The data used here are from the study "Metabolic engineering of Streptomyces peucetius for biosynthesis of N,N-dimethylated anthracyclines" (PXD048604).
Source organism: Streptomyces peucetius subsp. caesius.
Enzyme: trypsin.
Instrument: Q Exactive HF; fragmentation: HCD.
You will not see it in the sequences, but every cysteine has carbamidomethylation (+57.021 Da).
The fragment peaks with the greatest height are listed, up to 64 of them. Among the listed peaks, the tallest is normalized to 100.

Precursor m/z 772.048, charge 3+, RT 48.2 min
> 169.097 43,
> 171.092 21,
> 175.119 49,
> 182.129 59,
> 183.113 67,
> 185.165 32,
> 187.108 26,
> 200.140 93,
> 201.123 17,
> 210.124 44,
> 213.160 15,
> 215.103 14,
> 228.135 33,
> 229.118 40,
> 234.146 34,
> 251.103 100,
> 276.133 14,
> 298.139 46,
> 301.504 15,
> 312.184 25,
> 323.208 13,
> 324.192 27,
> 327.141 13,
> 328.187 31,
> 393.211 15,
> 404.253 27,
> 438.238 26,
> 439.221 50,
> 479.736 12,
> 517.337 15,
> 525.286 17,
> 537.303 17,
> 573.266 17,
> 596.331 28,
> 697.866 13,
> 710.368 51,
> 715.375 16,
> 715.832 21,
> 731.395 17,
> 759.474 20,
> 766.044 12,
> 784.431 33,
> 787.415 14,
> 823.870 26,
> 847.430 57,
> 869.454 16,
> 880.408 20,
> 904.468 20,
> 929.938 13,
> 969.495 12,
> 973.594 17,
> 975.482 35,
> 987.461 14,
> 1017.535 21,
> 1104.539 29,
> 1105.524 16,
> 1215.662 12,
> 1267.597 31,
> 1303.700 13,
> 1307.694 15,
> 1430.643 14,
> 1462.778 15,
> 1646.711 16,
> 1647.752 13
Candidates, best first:
* QVIDVLSEYYEQHNANVHR: high
Modifications: none | Molecular formula: C101H152N30O33 | Calculated monoisotopic mass: 2313.1138 Da | Intensity explained: 59% | Measured neutral mass: 2313.122 Da
Ion assignments: y1+ = 175.119 | y2+ = 312.184 | y4+ = 525.286 | y5+ = 596.331 | y6+ = 710.368 | y7+ = 847.430 | y8+ = 975.482 | y9+ = 1104.539 | y10+ = 1267.597 | y11+ = 1430.643 | y11++ = 715.832 | y13+ = 1646.711 | y13++ = 823.870 | y14++ = 880.408 | y15++ = 929.938 | y16++ = 987.461 | b2+ = 228.135 | y8-NH3++ = 479.736 | b2-H2O+ = 210.124 | b3-H2O+ = 323.208 | b3-NH3+ = 324.192 | b4-H2O+ = 438.238 | b4-NH3+ = 439.221 | b5-H2O+ = 537.303 | a2+ = 200.140 | precursor-H2O+++ = 766.044 | int. LS-H2O = 183.113 | int. VI-CO = 185.165 | int. DV-CO = 187.108 | int. LS = 201.123 | int. VI = 213.160 | int. DV = 215.103 | int. ID = 229.118 | int. VID = 328.187